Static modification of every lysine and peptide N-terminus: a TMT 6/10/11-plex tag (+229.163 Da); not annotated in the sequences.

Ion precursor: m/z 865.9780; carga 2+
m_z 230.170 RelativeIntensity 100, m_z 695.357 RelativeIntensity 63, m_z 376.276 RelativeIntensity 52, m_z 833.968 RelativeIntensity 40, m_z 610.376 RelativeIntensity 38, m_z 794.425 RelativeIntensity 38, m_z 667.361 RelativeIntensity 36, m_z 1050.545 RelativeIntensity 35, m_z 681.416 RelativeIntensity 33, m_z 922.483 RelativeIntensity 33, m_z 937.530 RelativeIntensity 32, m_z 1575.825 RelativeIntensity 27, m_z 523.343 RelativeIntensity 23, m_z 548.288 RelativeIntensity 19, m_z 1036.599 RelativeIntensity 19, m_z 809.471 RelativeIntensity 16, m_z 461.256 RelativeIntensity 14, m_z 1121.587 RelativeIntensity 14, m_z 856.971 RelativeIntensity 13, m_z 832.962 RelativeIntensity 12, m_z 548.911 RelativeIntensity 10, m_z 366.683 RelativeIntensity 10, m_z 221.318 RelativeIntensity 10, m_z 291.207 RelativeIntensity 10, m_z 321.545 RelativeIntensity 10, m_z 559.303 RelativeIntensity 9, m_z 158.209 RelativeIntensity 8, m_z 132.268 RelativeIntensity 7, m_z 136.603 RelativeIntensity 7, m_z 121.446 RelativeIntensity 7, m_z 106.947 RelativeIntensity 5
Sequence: SGSSFVQQASFK
Est. probability: 99%
Other candidates: none
Monoisotopic mass: 1729.9405 Da
Error: +0.6 ppm
Share of listed intensity explained: 77%
Bond coverage: 9 of 11
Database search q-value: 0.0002
Species: Canis lupus
Measured neutral mass: 1729.941 Da
Residues the ladder does not order: S1-S3
Matched peaks: 230.170 intact tag, 376.276 y1, 461.256 b3, 523.343 y2, 548.288 b4, 610.376 y3, 667.361 a5, 681.416 y4, 695.357 b5, 794.425 b6, 809.471 y5, 856.971 p-H2O++, 922.483 b7, 937.530 y6, 1036.599 y7, 1050.545 b8, 1121.587 b9

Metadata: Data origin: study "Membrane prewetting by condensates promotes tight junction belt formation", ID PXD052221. Taxonomy: Canis lupus familiaris. Experimental condition: strain: MDCK-II. enzyme=trypsin. Instrument | Orbitrap Fusion Lumos.